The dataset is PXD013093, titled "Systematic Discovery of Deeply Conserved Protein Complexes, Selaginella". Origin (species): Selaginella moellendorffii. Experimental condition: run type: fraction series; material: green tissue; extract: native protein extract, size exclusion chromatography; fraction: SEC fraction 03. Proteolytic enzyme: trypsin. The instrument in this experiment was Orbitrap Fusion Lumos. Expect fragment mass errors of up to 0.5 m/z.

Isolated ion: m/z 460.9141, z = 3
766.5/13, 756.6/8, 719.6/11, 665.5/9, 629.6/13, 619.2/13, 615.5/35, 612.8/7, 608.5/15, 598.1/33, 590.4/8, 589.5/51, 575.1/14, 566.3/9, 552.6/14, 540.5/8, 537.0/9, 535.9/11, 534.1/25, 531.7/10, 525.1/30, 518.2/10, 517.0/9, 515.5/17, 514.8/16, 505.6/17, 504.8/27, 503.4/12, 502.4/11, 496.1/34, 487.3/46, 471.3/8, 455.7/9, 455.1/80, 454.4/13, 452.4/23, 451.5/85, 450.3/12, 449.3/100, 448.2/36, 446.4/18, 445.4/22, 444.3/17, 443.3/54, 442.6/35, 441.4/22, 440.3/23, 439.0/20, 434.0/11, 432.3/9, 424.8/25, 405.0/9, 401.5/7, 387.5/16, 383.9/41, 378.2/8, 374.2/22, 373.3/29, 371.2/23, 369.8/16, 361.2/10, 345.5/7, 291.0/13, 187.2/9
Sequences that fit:
  GEKPPVGTQNPTR - 95%
Formula: C58H97N19O20
Calculated mass: 1379.7157 Da
Backbone bonds with an ion: 7 of 12
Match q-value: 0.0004
Order taken from the database: G1-E2, P4-V6, P11-R13
Identified fragments:
| m/z | ion |
|---|---|
| 373.3 | y3 |
| 487.3 | y4 |
| 615.5 | y5 |
| 387.5 | y7^2+ |
| 534.1 | y10^2+ |
| 598.1 | y11^2+ |
| 187.2 | b2 |
| 608.5 | b6 |
| 665.5 | b7 |
| 766.5 | b8 |
| 383.9 | b8^2+ |
| 448.2 | b9^2+ |
| 504.8 | b10^2+ |
| 455.1 | precursor-18^3+ |